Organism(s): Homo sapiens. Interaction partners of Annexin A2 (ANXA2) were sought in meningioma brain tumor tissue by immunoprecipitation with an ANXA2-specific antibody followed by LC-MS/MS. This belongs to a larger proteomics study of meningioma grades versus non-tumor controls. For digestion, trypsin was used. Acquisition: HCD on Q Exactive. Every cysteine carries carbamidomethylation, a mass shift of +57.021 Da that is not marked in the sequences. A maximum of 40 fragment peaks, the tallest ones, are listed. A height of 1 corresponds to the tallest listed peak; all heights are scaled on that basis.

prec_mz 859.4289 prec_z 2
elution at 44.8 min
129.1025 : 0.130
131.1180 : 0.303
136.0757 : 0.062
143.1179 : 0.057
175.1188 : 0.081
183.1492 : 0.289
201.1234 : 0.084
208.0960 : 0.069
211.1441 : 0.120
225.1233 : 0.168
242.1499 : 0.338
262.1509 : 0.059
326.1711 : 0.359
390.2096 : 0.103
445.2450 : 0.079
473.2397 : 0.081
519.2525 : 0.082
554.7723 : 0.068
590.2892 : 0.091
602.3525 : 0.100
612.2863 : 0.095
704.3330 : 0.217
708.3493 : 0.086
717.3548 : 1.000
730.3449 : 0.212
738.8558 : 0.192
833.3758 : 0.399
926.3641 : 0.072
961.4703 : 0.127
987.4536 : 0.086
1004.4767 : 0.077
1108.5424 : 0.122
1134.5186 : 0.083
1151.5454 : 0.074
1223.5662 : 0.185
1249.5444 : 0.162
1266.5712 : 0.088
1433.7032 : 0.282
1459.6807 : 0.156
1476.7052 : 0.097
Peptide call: not identified
Measured neutral mass: 1716.843 Da